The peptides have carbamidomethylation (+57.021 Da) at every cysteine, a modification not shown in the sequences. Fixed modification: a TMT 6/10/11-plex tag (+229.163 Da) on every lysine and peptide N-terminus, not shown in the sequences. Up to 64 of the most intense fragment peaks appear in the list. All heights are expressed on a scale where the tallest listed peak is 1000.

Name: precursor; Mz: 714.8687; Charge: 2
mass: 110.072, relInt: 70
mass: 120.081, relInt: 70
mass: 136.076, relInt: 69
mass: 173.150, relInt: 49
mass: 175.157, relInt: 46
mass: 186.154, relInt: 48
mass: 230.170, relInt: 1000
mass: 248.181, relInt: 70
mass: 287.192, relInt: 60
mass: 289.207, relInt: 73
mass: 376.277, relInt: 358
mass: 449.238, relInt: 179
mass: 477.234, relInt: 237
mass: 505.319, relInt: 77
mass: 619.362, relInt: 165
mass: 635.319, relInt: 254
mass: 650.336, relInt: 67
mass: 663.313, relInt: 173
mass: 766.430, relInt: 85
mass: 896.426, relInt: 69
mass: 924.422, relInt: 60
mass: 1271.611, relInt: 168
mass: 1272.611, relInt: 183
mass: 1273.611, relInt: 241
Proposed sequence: SCWFNEK, 99%
Theoretical neutral mass: 1427.7273 Da; Mass error: -3.1 ppm; Explained intensity: 72%; Backbone bonds with an ion: 5 of 6; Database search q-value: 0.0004; Precursor neutral mass: 1427.723 Da; Residues the ladder does not order: S1-C2
Marked peaks:
mass: 110.072, relInt: 70, annotation: n/a
mass: 120.081, relInt: 70, annotation: immonium F
mass: 136.076, relInt: 69, annotation: n/a
mass: 173.150, relInt: 49, annotation: n/a
mass: 175.157, relInt: 46, annotation: n/a
mass: 186.154, relInt: 48, annotation: n/a
mass: 230.170, relInt: 1000, annotation: intact tag
mass: 248.181, relInt: 70, annotation: n/a
mass: 287.192, relInt: 60, annotation: n/a
mass: 289.207, relInt: 73, annotation: a1
mass: 376.277, relInt: 358, annotation: y1
mass: 449.238, relInt: 179, annotation: a2
mass: 477.234, relInt: 237, annotation: b2
mass: 505.319, relInt: 77, annotation: y2
mass: 619.362, relInt: 165, annotation: y3
mass: 635.319, relInt: 254, annotation: a3
mass: 650.336, relInt: 67, annotation: n/a
mass: 663.313, relInt: 173, annotation: b3
mass: 766.430, relInt: 85, annotation: y4
mass: 896.426, relInt: 69, annotation: a5
mass: 924.422, relInt: 60, annotation: b5
mass: 1271.611, relInt: 168, annotation: n/a
mass: 1272.611, relInt: 183, annotation: n/a
mass: 1273.611, relInt: 241, annotation: n/a

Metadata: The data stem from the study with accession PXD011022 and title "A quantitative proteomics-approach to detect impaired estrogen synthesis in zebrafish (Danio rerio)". The specimen is from Danio rerio. Sample details: material: testis; time: 21 days exposure. The digestion used trypsin. The instrument in this experiment was Q Exactive.